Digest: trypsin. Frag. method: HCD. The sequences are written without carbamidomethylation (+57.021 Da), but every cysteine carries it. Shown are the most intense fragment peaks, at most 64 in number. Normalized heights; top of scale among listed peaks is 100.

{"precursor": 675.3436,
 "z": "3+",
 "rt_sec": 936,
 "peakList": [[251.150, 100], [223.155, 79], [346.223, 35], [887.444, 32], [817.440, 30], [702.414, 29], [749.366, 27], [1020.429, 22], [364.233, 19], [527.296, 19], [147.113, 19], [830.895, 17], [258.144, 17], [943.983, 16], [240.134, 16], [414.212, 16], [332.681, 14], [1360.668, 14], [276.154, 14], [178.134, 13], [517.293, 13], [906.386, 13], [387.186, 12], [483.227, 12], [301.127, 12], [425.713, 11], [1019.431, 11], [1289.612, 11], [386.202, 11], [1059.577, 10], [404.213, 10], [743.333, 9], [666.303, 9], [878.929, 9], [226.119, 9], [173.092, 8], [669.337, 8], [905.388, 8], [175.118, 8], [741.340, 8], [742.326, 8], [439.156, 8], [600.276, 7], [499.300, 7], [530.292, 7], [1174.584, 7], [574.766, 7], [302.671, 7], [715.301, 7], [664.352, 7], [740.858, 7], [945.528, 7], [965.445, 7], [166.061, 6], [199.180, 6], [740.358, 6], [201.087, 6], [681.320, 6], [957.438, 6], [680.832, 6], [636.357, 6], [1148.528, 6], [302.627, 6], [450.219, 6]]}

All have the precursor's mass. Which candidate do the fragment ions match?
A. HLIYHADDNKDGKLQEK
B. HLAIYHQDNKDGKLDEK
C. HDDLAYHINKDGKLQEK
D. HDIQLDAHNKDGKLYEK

Which one? A, HLIYHADDNKDGKLQEK.

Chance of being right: 99%
Interpreted peaks:
- 147.113: y1
- 276.154: y2
- 404.213: y3
- 517.293: y4
- 702.414: y6
- 817.440: y7
- 945.528: y8
- 1059.577: y9
- 530.292: y9^2
- 1360.668: y12
- 680.832: y12^2
- 749.366: y13^2
- 830.895: y14^2
- 887.444: y15^2
- 943.983: y16^2
- 251.150: b2
- 364.233: b3
- 527.296: b4
- 664.352: b5
- 332.681: b5^2
- 425.713: b7^2
- 965.445: b8
- 483.227: b8^2
- 258.144: y2-H2O
- 386.202: y3-H2O
- 387.186: y3-NH3
- 740.358: y13-H2O^2
- 740.858: y13-NH3^2
- 878.929: y15-NH3^2
- 346.223: b3-H2O
- 681.320: b12-H2O^2
- 223.155: a2
- 499.300: a4
- 636.357: a5
- 669.337: p-H2O^3
- 301.127: int. YH
- 414.212: int. IYH
- 439.156: int. HADD